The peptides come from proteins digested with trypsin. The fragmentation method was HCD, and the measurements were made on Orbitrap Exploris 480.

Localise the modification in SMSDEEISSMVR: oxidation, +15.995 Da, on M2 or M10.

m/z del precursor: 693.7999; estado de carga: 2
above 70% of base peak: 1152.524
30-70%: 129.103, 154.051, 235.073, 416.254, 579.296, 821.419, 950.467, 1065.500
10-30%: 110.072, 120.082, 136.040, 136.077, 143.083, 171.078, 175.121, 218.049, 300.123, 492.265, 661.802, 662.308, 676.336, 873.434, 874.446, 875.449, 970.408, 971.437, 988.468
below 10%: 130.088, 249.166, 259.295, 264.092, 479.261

ion(s): b2 at 235.073, y5 at 579.296 and y10 at 1152.524 | fits: M2 | does not fit: M10. Localized to M2: SM(+15.99)SDEEISSMVR.

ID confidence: almost certain
Marked peaks:
y1: 175.121
y4: 492.265
y5: 579.296
y7: 821.419
y8: 950.467
y9: 1065.500
y10: 1152.524
b2: 235.073
b2-64: 171.078
parent-64(2+): 661.802